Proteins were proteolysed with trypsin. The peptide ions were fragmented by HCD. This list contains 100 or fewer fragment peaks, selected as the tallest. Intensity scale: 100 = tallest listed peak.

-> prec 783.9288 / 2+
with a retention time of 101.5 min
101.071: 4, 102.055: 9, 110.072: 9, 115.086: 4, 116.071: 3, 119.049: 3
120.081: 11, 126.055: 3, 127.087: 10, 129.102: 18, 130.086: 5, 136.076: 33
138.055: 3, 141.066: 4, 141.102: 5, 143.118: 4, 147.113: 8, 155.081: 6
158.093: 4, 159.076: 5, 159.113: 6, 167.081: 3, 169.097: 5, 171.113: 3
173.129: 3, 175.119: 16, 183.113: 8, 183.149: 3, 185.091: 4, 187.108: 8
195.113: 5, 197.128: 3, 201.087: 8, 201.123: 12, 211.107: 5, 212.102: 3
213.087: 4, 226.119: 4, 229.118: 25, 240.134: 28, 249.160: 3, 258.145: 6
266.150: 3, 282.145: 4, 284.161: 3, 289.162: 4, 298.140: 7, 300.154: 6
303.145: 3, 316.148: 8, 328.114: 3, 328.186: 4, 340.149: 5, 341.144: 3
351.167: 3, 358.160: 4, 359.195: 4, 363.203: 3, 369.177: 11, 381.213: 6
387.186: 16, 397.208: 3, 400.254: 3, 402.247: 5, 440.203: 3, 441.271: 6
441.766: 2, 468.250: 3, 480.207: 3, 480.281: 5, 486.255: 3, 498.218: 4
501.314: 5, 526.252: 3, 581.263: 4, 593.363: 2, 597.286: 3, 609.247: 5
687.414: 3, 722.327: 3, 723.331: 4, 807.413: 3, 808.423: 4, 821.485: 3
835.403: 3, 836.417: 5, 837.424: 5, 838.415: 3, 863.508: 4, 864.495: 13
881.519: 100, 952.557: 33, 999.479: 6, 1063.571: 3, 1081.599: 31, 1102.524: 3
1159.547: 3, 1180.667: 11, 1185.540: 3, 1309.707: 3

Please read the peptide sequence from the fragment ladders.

The precursor, m/z 783.9288 with charge state 2+, has neutral mass 1565.843 Da.

From a start of water plus a proton (19.018), the y ions read from the C-terminal end:
y1 175.119: +156.101 = R
y2 289.162: +114.043 = N
y3 402.247: +113.085 = L/I
y4 501.314: +99.067 = V
y6 687.414: +186.100 = a gap, perhaps S + V
y8 881.519: +194.105 = perhaps P + P
y9 952.557: +71.038 = A
y10 1081.599: +129.042 = E
y11 1180.667: +99.068 = V
y12 1309.707: +129.040 = E
Gap between the last y ion and the whole peptide (MH+): 257.14 = a gap, perhaps E + K, or R + T

b series from the N-terminal end, starting value H+ (1.007):
b2 159.076: +158.069 = a gap, perhaps A + S, or G + T
b3 258.145: +99.069 = V
b4 387.186: +129.041 = E
b5 486.255: +99.069 = V

Sequence with mass gaps: (158.069 Da)VEVEA(194.105 Da)(186.100 Da)VLNR. Mass does not tell L from I, so L stands for either.

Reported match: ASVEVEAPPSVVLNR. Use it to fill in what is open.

158.069: AS, 158.069 by calculation
194.105: PP, 194.106 by calculation
186.100: SV, 186.100 by calculation
Calculated mass 1565.841 Da; observed 1565.843 Da.

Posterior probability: 0.99
Explained peaks: 175.12 [y1] | 289.16 [y2] | 402.25 [y3] | 501.31 [y4] | 687.41 [y6] | 881.52 [y8] | 952.56 [y9] | 1081.60 [y10] | 1180.67 [y11] | 1309.71 [y12] | 159.08 [b2] | 258.15 [b3] | 387.19 [b4] | 486.26 [b5] | 158.09 [y1-NH3] | 863.51 [y8-H2O] | 864.50 [y8-NH3] | 141.07 [b2-H2O] | 240.13 [b3-H2O] | 369.18 [b4-H2O] | 468.25 [b5-H2O] | 597.29 [b6-H2O] | 359.20 [a4] | 141.10 [internal AP-CO] | 159.11 [internal SV-CO] | 167.08 [internal PS-H2O] | 169.10 [internal AP] | 185.09 [internal PS] | 187.11 [internal SV] | 195.11 [internal PP] | 201.09 [internal EA] | 201.12 [internal VE-CO] | 211.11 [internal VE-H2O] | 229.12 [internal VE] | 266.15 [internal APP] | 282.15 [internal PPS] | 284.16 [internal PSV] | 298.14 [internal EAP] | 300.15 [internal VEA] | 316.15 [internal SVE] | 328.19 [internal VEV] | 340.15 [internal EVE-H2O] | 358.16 [internal EVE] | 381.21 [internal PPSV] | 397.21 [internal VEAP] | 480.28 [internal PPSVV] | 593.36 [internal PPSVVL] | 102.06 [immonium E]